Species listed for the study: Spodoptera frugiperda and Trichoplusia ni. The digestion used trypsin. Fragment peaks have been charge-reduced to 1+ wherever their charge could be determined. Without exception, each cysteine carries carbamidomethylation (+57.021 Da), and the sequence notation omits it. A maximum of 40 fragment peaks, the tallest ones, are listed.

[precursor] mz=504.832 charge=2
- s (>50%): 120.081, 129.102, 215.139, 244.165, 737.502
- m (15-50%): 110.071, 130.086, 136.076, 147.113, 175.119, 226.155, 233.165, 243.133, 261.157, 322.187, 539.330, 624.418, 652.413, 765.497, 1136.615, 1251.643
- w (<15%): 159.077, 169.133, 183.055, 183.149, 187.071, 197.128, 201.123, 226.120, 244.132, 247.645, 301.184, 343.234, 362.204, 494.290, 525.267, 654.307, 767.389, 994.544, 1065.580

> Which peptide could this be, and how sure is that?
RVPSVLLPK
Conf.: 0.98

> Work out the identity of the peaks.
129.102 y1-H2O
130.086 y1-NH3
147.113 y1
226.155 y2-H2O
244.165 y2
539.330 b5
624.418 a6
652.413 b6
737.502 a7
765.497 b7

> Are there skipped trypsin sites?
1 skipped, after R1.